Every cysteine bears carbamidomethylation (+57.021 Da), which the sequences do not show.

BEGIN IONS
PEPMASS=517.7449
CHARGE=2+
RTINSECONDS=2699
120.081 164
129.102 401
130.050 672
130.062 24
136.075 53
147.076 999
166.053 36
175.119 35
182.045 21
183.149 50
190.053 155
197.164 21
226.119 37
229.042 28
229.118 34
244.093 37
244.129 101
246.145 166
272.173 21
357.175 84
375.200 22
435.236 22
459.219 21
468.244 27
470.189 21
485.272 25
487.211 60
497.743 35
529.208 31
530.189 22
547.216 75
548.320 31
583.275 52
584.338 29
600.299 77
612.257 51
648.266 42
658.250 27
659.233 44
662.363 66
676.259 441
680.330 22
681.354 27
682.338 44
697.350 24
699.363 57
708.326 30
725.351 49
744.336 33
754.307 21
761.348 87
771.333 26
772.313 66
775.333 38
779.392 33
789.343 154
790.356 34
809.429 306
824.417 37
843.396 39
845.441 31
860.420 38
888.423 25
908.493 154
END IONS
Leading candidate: (+42.01)-M(+15.99)DKNELVQ
Estimated confidence: 0.99
Chemical formula: C42H71N11O17S; Monoisotopic mass: 1033.4750 Da; Precursor mass error: +0.2 ppm; Share of listed intensity explained: 60%; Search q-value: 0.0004; Observed mass: 1033.475 Da; Residues the ladder does not order: D2-N4
Peak identities:
147.076 → y1
246.145 → y2
845.441 → y7
190.053 → b1
547.216 → b4
676.259 → b5
789.343 → b6
130.050 → y1-NH3
229.118 → y2-NH3
529.208 → b4-H2O
530.189 → b4-NH3
612.257 → b5-CH4SO
658.250 → b5-H2O
659.233 → b5-NH3
771.333 → b6-H2O
772.313 → b6-NH3
824.417 → b7-CH4SO
648.266 → a5
761.348 → a6
244.093 → internal NE
244.129 → internal DK
357.175 → internal NEL
485.272 → internal KNEL
487.211 → internal DKNE

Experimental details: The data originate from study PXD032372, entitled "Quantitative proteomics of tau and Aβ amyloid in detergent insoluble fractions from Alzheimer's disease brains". The material is from Homo sapiens. Conditions of this sample: material: frontal cortex; clinical group: Alzheimer's disease. Digest: Lys-N. Instrument: Orbitrap Eclipse; fragmentation: HCD.